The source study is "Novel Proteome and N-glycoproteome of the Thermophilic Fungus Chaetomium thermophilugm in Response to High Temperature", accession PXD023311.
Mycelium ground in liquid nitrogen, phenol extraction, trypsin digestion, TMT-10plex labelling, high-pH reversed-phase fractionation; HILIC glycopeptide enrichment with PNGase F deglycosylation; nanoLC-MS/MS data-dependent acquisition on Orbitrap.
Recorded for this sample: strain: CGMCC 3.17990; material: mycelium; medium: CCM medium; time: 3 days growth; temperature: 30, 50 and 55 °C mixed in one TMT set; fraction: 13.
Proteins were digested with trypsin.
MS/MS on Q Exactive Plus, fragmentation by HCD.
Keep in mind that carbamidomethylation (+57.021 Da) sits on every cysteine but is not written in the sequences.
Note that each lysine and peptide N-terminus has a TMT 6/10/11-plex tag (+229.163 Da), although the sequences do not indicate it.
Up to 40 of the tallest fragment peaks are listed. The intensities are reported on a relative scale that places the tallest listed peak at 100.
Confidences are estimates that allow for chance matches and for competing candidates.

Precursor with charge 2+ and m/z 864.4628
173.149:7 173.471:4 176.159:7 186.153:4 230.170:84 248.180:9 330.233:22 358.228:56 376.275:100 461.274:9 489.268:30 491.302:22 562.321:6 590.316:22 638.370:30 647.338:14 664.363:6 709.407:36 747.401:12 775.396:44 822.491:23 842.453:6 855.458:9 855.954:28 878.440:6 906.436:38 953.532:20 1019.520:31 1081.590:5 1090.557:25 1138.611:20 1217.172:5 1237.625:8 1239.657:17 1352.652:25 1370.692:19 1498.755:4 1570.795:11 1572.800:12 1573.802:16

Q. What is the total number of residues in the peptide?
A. 11 residues long.

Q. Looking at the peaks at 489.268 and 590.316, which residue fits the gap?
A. For a gap of 101.048, the match is threonine (T), with residue mass 101.048.

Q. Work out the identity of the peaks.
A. 376.28: y1; 491.30: y2; 638.37: y3; 709.41: y4; 822.49: y5; 953.53: y6; 1081.59: y7; 1138.61: y8; 1239.66: y9; 1370.69: y10; 358.23: b1; 489.27: b2; 590.32: b3; 647.34: b4; 775.40: b5; 906.44: b6; 1019.52: b7; 1090.56: b8; 1237.63: b9; 1352.65: b10; 330.23: a1; 461.27: a2; 562.32: a3; 747.40: a5; 878.44: a6; 855.46: parent-H2O 2+; 855.95: parent-NH3 2+; 230.17: whole tag

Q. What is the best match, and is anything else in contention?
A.
* QMTGQMLAFDK	secure, 99%

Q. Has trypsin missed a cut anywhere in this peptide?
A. No.

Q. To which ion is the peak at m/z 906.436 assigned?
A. The peak at m/z 906.436 comes from b6, that is, the first 6 residues (QMTGQM), charge 1+.